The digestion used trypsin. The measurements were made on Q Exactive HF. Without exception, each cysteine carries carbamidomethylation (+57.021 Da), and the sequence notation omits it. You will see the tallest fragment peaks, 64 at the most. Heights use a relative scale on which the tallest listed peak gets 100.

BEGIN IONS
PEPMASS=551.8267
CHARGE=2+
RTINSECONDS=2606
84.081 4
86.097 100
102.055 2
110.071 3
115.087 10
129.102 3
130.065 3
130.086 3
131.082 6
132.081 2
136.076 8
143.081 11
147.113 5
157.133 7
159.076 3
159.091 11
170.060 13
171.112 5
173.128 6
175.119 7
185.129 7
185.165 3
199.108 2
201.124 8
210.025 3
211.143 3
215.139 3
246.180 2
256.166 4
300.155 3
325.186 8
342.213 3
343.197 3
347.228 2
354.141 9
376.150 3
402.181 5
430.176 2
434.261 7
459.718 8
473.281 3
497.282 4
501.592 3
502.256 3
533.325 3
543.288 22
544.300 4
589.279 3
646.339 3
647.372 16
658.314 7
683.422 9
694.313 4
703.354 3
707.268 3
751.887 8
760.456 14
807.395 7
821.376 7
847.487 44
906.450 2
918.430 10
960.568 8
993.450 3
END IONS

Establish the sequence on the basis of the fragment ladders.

The precursor's neutral mass is 1101.639 Da, given m/z 551.8267 and charge 2+.

Stepping through the y ions from the C-terminus, beginning from water plus a proton (19.018):
y1 147.113: +128.095 = K
y2 246.180: +99.067 = V
y3 347.228: +101.048 = T
y4 434.261: +87.033 = S
y5 533.325: +99.064 = V
y6 647.372: +114.047 = N
y7 760.456: +113.084 = L/I
y8 847.487: +87.031 = S
y9 960.568: +113.081 = L/I
Step from the final y ion to the whole peptide (MH+): 142.08 = perhaps A + A

Series: b; read from: N-terminus; start: a proton (1.007):
b2 143.081: +142.074 = perhaps A + A
b3 256.166: +113.085 = L/I
b4 343.197: +87.031 = S

The steps fix [gap 142.074]LSLNVSTVK, where a mass stands for residues that they leave open. L = Leu or Ile.

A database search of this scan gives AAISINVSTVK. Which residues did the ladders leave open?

142.074: AA, 142.074 by calculation
Its calculated mass is 1101.639 Da, and the precursor gives 1101.639.

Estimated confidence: 99%
Explained peaks:
- y1, 147.113
- y2, 246.180
- y3, 347.228
- y4, 434.261
- y5, 533.325
- y6, 647.372
- y7, 760.456
- y8, 847.487
- y9, 960.568
- b2, 143.081
- b3, 256.166
- b4, 343.197
- y1-H2O, 129.102
- y1-NH3, 130.086
- b4-H2O, 325.186
- a2, 115.087
- int. AI-CO, 157.133
- int. IS-CO, 173.128
- int. AI, 185.129
- int. IS, 201.124
- imm(K-NH3), 84.081
- imm(L/I), 86.097